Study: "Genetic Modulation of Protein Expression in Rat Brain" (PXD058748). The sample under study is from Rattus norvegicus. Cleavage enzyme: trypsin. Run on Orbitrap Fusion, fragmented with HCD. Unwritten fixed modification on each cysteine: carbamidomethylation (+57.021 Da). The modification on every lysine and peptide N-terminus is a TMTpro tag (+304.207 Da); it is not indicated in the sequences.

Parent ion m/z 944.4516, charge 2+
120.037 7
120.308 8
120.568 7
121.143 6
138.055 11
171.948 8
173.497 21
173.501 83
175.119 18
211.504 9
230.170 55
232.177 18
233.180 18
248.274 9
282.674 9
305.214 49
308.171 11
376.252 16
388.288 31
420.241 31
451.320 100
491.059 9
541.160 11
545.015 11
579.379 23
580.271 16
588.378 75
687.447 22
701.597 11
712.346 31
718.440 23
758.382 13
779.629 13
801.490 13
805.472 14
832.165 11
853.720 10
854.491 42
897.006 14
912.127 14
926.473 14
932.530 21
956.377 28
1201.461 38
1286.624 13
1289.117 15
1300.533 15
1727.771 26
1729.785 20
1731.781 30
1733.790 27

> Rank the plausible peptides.
CDTCDMNVHK
How sure: 0.98

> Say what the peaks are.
{"305.214": "tag ion", "451.320": "y(1)", "580.271": "b(2)", "588.378": "y(2)", "687.447": "y(3)", "801.490": "y(4)", "932.530": "y(5)", "956.377": "b(5)", "1201.461": "b(7)", "1300.533": "b(8)"}

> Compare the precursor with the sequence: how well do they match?
Calculation gives m/z 944.4540, hence an error of -2.5 ppm.